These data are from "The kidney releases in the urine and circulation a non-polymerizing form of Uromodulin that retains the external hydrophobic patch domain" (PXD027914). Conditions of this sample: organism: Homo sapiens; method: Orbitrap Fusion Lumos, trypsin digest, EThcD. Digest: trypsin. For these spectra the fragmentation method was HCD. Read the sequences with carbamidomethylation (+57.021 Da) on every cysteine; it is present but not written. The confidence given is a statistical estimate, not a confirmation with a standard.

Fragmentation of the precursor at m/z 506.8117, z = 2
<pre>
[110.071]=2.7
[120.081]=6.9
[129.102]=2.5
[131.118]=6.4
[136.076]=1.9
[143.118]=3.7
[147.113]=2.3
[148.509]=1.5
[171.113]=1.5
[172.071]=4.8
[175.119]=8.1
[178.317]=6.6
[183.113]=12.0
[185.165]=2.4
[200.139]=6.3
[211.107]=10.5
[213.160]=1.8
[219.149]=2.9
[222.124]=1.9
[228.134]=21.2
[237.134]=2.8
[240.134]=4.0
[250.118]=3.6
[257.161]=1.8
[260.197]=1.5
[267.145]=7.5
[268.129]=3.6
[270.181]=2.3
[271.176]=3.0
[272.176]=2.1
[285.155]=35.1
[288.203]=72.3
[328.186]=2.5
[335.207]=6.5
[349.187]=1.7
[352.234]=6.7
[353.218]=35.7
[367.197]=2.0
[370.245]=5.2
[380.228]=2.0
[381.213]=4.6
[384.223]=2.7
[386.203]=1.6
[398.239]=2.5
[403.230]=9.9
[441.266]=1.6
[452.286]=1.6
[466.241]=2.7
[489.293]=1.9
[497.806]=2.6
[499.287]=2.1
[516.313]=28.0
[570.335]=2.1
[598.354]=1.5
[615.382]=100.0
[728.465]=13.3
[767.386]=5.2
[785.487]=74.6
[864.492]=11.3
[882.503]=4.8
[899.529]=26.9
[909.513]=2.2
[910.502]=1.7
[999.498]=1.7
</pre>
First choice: LNGIVLDLR, 0.50; else LNGLVLDLR, 0.50
Mass alone cannot separate the I and L versions.
Precursor neutral mass: 1011.609 Da
Fragment annotation, assuming the first: 615.382 y(5), 785.487 y(7), 288.203 y(2), 285.155 b(3), 516.313 y(4), 899.529 y(8), 228.134 b(2), 728.465 y(6), 211.107 b(2)-NH3, 403.230 y(3), 175.119 y(1), 267.145 b(3)-H2O, 200.139 a(2), 370.245 a(4), 882.503 y(8)-NH3, 172.071 NG internal, 381.213 b(4)-NH3, 143.118 GI-CO internal, 268.129 b(3)-NH3, 271.176 y(2)-NH3, 384.223 NGIV internal, 497.806 parent-H2O++, 328.186 VLD internal, 398.239 b(4), 185.165 IV-CO internal, 270.181 GIV internal, 499.287 y(4)-NH3, 380.228 b(4)-H2O, 213.160 IV internal, 257.161 a(3), 441.266 y(8)-H2O++, 386.203 y(3)-NH3, 598.354 y(5)-NH3, 171.113 GI internal